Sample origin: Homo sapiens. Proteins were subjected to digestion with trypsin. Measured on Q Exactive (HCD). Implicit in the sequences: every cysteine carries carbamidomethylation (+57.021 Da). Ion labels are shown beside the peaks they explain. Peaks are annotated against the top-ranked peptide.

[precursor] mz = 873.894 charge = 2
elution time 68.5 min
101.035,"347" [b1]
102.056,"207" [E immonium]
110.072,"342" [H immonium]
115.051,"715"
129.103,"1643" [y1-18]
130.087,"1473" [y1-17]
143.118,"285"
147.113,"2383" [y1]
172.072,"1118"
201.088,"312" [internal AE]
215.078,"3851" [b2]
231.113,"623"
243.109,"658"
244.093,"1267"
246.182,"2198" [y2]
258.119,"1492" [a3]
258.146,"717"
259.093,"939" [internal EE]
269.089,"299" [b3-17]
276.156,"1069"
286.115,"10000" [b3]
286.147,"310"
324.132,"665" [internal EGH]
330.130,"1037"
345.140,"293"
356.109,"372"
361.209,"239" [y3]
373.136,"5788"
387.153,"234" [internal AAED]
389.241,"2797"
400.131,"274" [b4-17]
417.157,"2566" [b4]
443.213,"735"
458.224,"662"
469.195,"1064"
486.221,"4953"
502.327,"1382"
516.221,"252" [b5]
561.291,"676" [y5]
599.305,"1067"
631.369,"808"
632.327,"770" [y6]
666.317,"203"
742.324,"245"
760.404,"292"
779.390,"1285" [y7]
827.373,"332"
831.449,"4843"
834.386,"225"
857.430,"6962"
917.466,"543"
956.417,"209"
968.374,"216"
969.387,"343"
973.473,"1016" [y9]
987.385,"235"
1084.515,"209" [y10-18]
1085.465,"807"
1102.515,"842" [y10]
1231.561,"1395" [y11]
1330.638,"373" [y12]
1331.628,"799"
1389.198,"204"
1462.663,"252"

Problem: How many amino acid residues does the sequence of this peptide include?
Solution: 16 residues.

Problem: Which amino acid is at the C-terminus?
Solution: Lysine, written K.

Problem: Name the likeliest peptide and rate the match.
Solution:
- [+43.0058]-GNAMVEEGHFAAEDVK 0.85

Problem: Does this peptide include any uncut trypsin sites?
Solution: Missed cleavages: none.